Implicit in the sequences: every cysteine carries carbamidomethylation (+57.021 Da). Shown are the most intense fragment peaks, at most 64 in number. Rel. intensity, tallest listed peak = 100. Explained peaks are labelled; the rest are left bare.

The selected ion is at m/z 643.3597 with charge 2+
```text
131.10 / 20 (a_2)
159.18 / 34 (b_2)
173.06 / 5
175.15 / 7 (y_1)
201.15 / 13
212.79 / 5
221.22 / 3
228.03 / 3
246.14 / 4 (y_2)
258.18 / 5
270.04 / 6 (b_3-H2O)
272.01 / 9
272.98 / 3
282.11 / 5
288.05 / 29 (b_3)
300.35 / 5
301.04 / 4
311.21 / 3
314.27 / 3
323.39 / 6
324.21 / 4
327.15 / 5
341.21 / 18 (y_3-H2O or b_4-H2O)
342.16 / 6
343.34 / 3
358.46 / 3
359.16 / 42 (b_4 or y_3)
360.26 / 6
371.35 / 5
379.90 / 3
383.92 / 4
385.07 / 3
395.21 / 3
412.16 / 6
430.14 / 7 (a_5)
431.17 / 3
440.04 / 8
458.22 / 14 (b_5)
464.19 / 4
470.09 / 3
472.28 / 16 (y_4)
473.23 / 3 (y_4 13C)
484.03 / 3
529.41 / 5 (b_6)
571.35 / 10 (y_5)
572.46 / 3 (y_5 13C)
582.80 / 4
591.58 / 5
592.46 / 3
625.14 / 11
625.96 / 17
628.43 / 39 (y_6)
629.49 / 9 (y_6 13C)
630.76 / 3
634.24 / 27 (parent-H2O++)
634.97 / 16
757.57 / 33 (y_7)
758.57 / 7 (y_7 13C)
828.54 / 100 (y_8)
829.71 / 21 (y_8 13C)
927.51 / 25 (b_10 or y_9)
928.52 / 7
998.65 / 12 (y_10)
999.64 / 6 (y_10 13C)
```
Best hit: SAEAVAEGVILAR
P(correct): 99%
PTMs: none | Calculated monoisotopic mass: 1284.7038 Da | Explained intensity: 71% | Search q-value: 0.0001 | Source protein: Probable cytosol aminopeptidase (pepA, A9VXD6) | Residues: 172-184 | Protein's organism: Methylorubrum extorquens | Measured neutral mass: 1284.705 Da | Residues whose order the peaks leave open: S1-A2, A4-V5

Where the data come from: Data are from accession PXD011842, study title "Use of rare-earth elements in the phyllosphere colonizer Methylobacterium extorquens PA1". Taxon: Methylorubrum extorquens PA1. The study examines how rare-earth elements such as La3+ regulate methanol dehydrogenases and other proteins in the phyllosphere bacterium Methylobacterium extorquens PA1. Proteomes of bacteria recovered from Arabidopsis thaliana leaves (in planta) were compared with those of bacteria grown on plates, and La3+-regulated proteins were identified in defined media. The sample: strain: PA1; material: bacterial cells; setting: in planta (Arabidopsis thaliana phyllosphere). The protease used was trypsin. Instrument = Orbitrap Fusion; fragmentation = HCD. Low-resolution MS/MS; allow 0.5 m/z on fragment masses.